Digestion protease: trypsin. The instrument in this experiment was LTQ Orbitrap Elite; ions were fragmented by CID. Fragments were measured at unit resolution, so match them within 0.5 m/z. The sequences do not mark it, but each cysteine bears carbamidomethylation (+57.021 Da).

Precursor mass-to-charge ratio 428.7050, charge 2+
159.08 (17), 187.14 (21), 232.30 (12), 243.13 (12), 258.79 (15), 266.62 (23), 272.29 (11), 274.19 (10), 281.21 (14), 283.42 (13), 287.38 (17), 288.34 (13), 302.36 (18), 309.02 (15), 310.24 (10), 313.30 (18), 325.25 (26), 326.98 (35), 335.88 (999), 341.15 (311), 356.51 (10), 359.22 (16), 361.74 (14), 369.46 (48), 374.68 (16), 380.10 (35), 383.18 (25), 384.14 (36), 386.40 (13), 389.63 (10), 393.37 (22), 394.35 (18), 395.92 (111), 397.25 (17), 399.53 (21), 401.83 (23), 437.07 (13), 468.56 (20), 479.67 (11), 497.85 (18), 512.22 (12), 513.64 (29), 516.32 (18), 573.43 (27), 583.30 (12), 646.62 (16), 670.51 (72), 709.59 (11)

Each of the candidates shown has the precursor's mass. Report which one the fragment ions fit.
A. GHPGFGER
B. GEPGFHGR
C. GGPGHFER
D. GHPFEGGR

Option B: GEPGFHGR.

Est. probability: 0.98
Fragment annotation: 369.46 = y3; 573.43 = y5; 670.51 = y6; 335.88 = y6++; 187.14 = b2; 341.15 = b4